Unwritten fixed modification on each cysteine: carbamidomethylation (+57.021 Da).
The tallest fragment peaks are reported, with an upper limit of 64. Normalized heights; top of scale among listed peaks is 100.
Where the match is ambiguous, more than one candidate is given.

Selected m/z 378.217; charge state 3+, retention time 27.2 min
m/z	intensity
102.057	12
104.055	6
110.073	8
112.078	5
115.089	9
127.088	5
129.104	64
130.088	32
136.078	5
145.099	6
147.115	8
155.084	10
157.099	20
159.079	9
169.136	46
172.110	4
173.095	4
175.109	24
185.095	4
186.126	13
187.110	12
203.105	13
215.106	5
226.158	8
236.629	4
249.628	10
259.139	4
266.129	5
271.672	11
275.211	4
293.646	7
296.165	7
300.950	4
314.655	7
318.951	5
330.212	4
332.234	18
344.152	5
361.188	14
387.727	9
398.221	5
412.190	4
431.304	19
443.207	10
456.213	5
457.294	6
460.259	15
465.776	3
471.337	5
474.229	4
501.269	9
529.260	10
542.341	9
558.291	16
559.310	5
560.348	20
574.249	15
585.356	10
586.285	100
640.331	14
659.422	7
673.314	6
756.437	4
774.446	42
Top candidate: TTGVN[+0.9840]VEVGKK 99%
Modifications: deamidation on N5
Explained intensity: 40%
Bond coverage: 8 of 10
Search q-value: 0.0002
Measured neutral mass: 1131.629 Da
Order not fixed by the main ion series: G3-V4
Assigned peaks: {"129.104": "y1-H2O", "774.446": "y7", "130.088": "y1-NH3", "175.109": "a2", "560.348": "y5", "431.304": "y4", "332.234": "y3", "203.105": "b2", "102.057": "E immonium", "271.672": "y5-H2O^2", "542.341": "y5-H2O", "387.727": "y7^2", "147.115": "y1", "659.422": "y6", "456.213": "b5-H2O", "344.152": "int. N[+0.9840]VE", "474.229": "b5", "185.095": "b2-H2O", "275.211": "y2", "330.212": "y6^2", "756.437": "y7-H2O", "465.776": "y9^2"}

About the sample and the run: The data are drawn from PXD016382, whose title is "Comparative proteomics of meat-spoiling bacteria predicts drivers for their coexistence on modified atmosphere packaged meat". Experimental condition: material: bacterial cells; medium: meat simulation medium; time: exponential growth phase. Proteolysis was carried out with trypsin. Recorded with HCD fragmentation (instrument: Q Exactive HF-X).